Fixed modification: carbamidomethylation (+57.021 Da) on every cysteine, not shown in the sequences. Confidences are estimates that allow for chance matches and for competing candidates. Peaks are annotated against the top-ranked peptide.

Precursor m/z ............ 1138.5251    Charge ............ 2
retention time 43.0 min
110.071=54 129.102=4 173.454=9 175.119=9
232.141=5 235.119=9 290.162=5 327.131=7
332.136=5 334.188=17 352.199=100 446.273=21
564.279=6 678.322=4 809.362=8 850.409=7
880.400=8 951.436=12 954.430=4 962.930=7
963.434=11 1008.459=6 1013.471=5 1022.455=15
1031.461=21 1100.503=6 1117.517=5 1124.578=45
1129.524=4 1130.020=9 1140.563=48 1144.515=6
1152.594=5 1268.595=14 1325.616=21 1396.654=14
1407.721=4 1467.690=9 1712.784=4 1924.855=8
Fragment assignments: [(175.119, "y1 +R"), (232.141, "y2 +G"), (446.273, "y4 +TL"), (850.409, "y8"), (1013.471, "y9 +Y"), (1100.503, "y10 +S"), (1268.595, "y12 +PA"), (1325.616, "y13 +G"), (1396.654, "y14 +A"), (1467.690, "y15 +A"), (1712.784, "y17 +NM"), (1924.855, "y19 +PD"), (962.930, "y19++"), (1031.461, "y20++ +H"), (352.199, "b3 +TLH"), (564.279, "b5 +PD"), (678.322, "b6 +N"), (809.362, "b7 +M"), (880.400, "b8 +A"), (951.436, "b9 +A"), (1008.459, "b10 +G"), (1022.455, "y20-H2O++"), (334.188, "b3-H2O"), (1129.524, "prec-H2O++"), (1130.020, "prec-NH3++"), (235.119, "HP internal"), (327.131, "PDN internal"), (110.071, "immonium H"), (963.434, "y19++ M+1")]
Hits:
#1 TLHPDNMAAGPASYGMTDTLGR, 0.99
Mods: none
Matched intensity: 75%
Bond coverage: 14 of 21
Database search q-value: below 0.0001

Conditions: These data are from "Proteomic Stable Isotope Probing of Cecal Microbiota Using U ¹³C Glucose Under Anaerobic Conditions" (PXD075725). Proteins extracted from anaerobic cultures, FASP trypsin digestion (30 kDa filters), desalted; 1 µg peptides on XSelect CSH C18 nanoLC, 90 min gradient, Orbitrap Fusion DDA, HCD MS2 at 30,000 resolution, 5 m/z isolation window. The sample: organism: mouse cecal microbiota; treatment: 100% U-13C glucose labelling; medium: deoxygenated M9 medium with 0.3 g/L sodium thioglycolate; setting: anaerobic incubation. The protein sample was treated with trypsin for digestion. For these measurements the instrument was Orbitrap Fusion Lumos and fragmentation was done by HCD.